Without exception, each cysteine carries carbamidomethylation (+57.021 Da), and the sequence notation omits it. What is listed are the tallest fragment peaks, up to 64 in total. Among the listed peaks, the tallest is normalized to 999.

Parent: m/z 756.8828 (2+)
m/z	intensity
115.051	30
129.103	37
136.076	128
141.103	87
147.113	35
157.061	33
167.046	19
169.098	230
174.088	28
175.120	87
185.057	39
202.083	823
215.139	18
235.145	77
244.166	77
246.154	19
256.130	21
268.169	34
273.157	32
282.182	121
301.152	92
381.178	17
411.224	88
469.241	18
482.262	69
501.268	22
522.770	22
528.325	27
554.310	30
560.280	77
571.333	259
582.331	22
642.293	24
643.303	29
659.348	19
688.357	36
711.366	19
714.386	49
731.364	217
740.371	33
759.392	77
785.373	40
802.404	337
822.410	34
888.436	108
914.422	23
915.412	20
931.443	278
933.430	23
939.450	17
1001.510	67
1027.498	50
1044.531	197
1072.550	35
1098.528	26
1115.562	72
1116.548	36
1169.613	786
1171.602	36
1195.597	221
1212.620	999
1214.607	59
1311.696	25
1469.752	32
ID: SNVPALEACPQK[Carbamyl]R
Assignment confidence: 0.85
Next best: none found
Modified residues: carbamylation on K12
Calculated monoisotopic mass: 1511.7515 Da
Matched intensity: 69%
Bonds covered: 9 of 12
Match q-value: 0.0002
Species: Enterobacter cloacae
Order not shown by the fragments: S1-N2, P10-K12
What each peak is: y1 = 175.120 | y4 = 571.333 | y5 = 731.364 | y6 = 802.404 | y7 = 931.443 | y8 = 1044.531 | y8++ = 522.770 | y9 = 1115.562 | y10 = 1212.620 | y11 = 1311.696 | b2 = 202.083 | b3 = 301.152 | b5 = 469.241 | b6 = 582.331 | b7 = 711.366 | y4-NH3 = 554.310 | y6-NH3 = 785.373 | y7-NH3 = 914.422 | y8-NH3 = 1027.498 | y9-NH3 = 1098.528 | y10-NH3 = 1195.597 | b2-NH3 = 185.057 | b4-NH3 = 381.178 | a2 = 174.088 | a3 = 273.157 | int PA-CO = 141.103 | int PA = 169.098 | int VPA = 268.169 | int PAL = 282.182 | int PALE = 411.224 | int PALEA = 482.262 | int PALEAC = 642.293

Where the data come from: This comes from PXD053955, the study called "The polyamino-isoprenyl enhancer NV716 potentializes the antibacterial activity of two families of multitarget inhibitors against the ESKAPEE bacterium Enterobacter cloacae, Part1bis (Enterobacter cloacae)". The biological source of the sample is Enterobacter cloacae. Sample conditions: strain: ATCC 23355; material: cell lysate; extract: streptavidin enrichment of click-labelled proteins. Peptides were produced with trypsin as the protease. For these measurements the instrument was Q Exactive Plus. Note that fragments of known charge are reported as if singly charged.